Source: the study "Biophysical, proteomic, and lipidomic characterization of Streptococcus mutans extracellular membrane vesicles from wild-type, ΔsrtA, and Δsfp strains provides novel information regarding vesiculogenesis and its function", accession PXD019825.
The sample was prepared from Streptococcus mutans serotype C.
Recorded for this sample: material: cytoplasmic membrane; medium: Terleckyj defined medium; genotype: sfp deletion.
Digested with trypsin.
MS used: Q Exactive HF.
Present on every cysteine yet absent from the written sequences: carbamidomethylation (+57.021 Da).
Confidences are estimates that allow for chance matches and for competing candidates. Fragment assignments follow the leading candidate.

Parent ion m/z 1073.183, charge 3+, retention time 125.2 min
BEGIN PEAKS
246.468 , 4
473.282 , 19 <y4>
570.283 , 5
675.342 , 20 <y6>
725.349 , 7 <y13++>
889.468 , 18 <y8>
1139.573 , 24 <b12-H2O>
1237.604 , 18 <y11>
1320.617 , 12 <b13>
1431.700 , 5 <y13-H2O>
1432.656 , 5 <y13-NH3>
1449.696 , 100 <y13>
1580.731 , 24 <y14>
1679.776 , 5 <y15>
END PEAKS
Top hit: LGQTNVADGTLSYFAVMPDSNFTISDNLAR [good]
Modified residues: none; Elemental formula: C140H217N37O48S; Matched intensity: 97%; Backbone bonds with an ion: 8 of 29; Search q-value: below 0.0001; Neutral mass: 3216.527 Da; Order taken from the database: L1-Y13, F14-A15, P18-D19, S20-F22, T23-I24, S25-D26, N27-R30